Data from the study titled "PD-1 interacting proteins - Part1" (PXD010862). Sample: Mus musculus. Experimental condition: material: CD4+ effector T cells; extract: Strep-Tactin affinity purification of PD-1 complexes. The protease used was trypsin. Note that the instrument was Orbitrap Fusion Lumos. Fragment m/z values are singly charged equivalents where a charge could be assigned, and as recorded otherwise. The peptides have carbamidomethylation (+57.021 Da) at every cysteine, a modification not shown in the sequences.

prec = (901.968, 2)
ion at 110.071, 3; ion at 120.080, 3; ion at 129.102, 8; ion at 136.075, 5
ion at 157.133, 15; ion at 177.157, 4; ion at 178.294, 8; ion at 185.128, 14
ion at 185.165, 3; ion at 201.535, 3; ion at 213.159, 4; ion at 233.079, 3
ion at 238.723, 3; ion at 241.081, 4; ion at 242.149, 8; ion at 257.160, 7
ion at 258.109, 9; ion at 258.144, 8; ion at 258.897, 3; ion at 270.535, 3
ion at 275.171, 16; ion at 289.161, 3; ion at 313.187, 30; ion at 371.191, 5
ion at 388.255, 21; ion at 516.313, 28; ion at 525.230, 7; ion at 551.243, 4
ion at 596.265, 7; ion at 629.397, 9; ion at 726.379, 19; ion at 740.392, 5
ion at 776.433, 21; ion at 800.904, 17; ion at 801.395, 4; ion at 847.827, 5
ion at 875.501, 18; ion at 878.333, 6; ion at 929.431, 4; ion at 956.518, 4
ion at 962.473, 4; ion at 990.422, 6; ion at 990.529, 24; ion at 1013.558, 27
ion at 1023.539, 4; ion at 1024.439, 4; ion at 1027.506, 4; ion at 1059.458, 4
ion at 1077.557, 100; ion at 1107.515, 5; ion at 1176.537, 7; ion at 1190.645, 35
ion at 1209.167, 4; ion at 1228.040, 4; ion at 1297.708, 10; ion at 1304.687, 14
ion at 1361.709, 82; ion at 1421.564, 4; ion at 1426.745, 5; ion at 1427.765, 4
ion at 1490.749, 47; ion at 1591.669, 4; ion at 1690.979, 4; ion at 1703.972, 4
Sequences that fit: {"ALQEGNLSDVM[Oxidation]IQIQK": 0.99}
Intensity explained: 81%
Backbone bonds with an ion: 13 of 15
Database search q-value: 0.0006
Source protein: GTP-binding protein (Ifi47, Q61635)
Protein positions: 50-65
Species: Mus musculus
Matched peaks:
mz,ion
129.102,y_1-H2O+
157.133,a_2+
185.128,b_2+
242.149,internal LQ
257.160,y_2-H2O+
258.109,internal QE
258.144,y_2-NH3+
275.171,y_2+
313.187,b_3+
371.191,internal LQE
388.255,y_3+
516.313,y_4+
596.265,b_6-NH3+
629.397,y_5+
726.379,b_7+
776.433,y_6+
800.904,y_14-H2O++
801.395,y_14-NH3++
875.501,y_7+
990.529,y_8+
1013.558,y_9-CH4SO+
1027.506,b_10+
1077.557,y_9+
1190.645,y_10+
1297.708,y_12-CH4SO+
1304.687,y_11+
1361.709,y_12+
1426.745,y_13-CH4SO+
1490.749,y_13+